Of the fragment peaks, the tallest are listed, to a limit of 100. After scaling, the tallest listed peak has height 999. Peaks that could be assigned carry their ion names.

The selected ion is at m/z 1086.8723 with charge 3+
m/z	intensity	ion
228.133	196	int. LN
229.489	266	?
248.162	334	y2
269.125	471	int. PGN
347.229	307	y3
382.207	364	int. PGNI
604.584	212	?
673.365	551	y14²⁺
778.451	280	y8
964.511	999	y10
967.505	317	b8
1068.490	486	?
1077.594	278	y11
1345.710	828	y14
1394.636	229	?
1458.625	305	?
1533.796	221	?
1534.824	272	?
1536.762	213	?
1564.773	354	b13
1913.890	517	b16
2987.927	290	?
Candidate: DLNINLFHPEEEIFSDPGNIGEGGFGIVTK
Confidence in the match: 90%
Other candidates: none
Molecular formula: C147H220N36O48
Calculated monoisotopic mass: 3257.5881 Da
Mass error: +2.1 ppm
Intensity explained: 70%
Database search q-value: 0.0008
Order not shown by the fragments: D1-H8, P9-I13, F14-D16, P17-N19, G21-E22, G23-I27, T29-K30

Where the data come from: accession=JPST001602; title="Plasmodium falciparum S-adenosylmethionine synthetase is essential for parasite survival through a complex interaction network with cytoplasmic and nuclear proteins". The sample: organism: Plasmodium falciparum; strain: NF54; extract: streptavidin pull-down of biotinylated proteins; method: nanoLC-MS/MS Orbitrap Exploris 480 DDA positive mode. Cleaved with trypsin. Fragmented by HCD.